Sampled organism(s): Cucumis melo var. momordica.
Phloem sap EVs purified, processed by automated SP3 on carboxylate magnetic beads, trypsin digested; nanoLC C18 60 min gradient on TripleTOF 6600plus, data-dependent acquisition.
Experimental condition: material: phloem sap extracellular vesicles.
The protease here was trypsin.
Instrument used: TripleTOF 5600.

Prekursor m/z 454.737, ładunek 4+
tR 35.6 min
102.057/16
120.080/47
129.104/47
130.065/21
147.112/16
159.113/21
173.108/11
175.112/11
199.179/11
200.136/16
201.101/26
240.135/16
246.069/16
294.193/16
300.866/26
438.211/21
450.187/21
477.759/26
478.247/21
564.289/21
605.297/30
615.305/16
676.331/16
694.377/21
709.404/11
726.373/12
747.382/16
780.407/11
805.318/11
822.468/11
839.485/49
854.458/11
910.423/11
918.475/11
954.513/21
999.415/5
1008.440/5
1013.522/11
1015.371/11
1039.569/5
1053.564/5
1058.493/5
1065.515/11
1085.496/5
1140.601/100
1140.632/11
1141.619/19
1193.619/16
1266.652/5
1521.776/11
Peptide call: AEKEFASVDIREFFK (90%)
Mods: none | Intensity explained: 45% | Bond coverage: 6 of 14 | Measured neutral mass: 1814.919 Da | Order not fixed by the main ion series: A1-F5, I10-F14
Annotated peaks:
102.057/16 E immonium
120.080/47 F immonium
129.104/47 y(1)-18
130.065/21 ?
147.112/16 y(1)
159.113/21 ?
173.108/11 ?
175.112/11 ?
199.179/11 ?
200.136/16 ?
201.101/26 ?
240.135/16 ?
246.069/16 ?
294.193/16 ?
300.866/26 ?
438.211/21 ?
450.187/21 ?
477.759/26 y(7)^2+
478.247/21 ?
564.289/21 ?
605.297/30 b(5)
615.305/16 b(11)-17^2+
676.331/16 b(6)
694.377/21 ?
709.404/11 ?
726.373/12 ?
747.382/16 ?
780.407/11 ?
805.318/11 ?
822.468/11 ?
839.485/49 y(6)
854.458/11 ?
910.423/11 ?
918.475/11 ?
954.513/21 y(7)
999.415/5 ?
1008.440/5 ?
1013.522/11 ?
1015.371/11 ?
1039.569/5 ?
1053.564/5 y(8)
1058.493/5 ?
1065.515/11 ?
1085.496/5 ?
1140.601/100 y(9)
1140.632/11 ?
1141.619/19 ?
1193.619/16 y(10)-18
1266.652/5 ?
1521.776/11 ?